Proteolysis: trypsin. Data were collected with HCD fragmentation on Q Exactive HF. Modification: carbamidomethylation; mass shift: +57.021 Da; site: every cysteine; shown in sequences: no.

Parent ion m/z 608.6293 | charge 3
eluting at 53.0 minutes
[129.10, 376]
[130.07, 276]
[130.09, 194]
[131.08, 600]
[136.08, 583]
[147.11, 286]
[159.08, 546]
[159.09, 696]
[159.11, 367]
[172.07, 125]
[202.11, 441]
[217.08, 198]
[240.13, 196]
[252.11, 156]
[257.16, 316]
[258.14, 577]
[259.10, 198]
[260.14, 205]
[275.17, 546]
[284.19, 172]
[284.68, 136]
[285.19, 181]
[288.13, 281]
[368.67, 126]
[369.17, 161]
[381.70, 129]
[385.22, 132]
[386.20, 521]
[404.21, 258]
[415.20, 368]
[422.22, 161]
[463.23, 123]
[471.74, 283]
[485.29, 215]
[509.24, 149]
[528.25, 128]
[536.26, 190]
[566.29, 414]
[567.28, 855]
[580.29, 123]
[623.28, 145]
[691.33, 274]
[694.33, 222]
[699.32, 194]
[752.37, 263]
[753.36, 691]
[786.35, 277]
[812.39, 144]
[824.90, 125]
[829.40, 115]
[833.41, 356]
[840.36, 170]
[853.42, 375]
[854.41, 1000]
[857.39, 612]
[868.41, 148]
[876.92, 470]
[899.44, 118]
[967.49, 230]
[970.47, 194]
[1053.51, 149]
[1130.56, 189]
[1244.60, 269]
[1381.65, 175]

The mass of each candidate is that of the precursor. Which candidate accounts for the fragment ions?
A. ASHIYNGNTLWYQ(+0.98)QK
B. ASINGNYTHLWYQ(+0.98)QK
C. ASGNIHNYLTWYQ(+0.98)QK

C
Matches among the b and y ions: 11 for A, 12 for B and 19 for C.

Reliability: secure, 98%
Annotation: y_1-H2O 129.10; y_1-NH3 130.09; a_2 131.08; Imm-Y 136.08; y_1 147.11; b_2 159.08; Imm-W 159.09; int GN 172.07; int HN 252.11; y_2-H2O 257.16; y_2-NH3 258.14; int SGN 259.10; int TW-CO 260.14; y_2 275.17; int TW 288.13; y_5-NH3++ 368.67; y_3-H2O 386.20; y_3 404.21; int IHNY 528.25; b_10++ 536.26; y_4 567.28; b_6 580.29; y_10++ 691.33; b_7 694.33; y_5 753.36; y_13-NH3++ 824.90; a_8 829.40; y_13++ 833.41; b_8-NH3 840.36; y_6 854.41; b_8 857.39; y_14-NH3++ 868.41; y_14++ 876.92; y_7 967.49; b_9 970.47; b_10-H2O 1053.51; y_8 1130.56; y_9 1244.60; y_10 1381.65